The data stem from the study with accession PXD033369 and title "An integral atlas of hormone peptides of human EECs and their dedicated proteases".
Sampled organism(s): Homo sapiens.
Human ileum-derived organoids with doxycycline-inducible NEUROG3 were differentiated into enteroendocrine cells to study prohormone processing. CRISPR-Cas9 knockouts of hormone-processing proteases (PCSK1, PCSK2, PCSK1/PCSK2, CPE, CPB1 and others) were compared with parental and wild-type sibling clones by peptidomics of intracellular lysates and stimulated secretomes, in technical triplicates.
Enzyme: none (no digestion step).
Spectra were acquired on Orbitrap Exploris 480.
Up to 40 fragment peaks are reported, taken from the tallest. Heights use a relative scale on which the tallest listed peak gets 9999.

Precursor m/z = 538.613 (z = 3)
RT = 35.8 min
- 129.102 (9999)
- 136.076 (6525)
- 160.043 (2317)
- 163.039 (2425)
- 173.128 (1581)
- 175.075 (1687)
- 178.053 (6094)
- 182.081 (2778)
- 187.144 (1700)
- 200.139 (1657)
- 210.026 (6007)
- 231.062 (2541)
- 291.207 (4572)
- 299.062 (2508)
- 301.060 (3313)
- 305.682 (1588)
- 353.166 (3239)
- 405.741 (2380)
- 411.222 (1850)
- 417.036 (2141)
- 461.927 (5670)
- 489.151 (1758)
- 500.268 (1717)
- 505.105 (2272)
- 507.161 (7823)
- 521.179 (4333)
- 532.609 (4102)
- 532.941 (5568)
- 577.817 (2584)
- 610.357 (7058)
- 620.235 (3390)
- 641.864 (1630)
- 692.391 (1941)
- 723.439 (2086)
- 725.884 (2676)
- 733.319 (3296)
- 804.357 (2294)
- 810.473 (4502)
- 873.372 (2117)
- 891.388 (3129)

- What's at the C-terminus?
  It is tyrosine (Y).

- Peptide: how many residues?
  14 residues long.

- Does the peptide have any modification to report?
  Yes, list carbamidomethylation on C5.

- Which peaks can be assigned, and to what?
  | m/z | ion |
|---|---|
| 182.081 | y1 +Y |
| 411.222 | y3 +KT |
| 610.357 | y5 +AK |
| 305.682 | y5(2+) |
| 723.439 | y6 +I |
| 810.473 | y7 +S |
| 405.741 | y7(2+) |
| 577.817 | y10(2+) +C(+57.02)LA |
| 641.864 | y11(2+) +K |
| 692.391 | y12(2+) +T |
| 461.927 | y12(3+) |
| 500.268 | y13(3+) +D |
| 231.062 | b2 +DD |
| 620.235 | b5 +TKC(+57.02) |
| 733.319 | b6 +L |
| 804.357 | b7 +A |
| 891.388 | b8 +S |
| 873.372 | b8-H2O |
| 532.609 | prec-H2O(3+) |
| 532.941 | prec-NH3(3+) |
| 200.139 | internal-AK |
| 136.076 | imm(Y) |

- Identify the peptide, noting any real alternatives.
  DDTKC(+57.02)LASIAKKTY
Match confidence: firm, 99%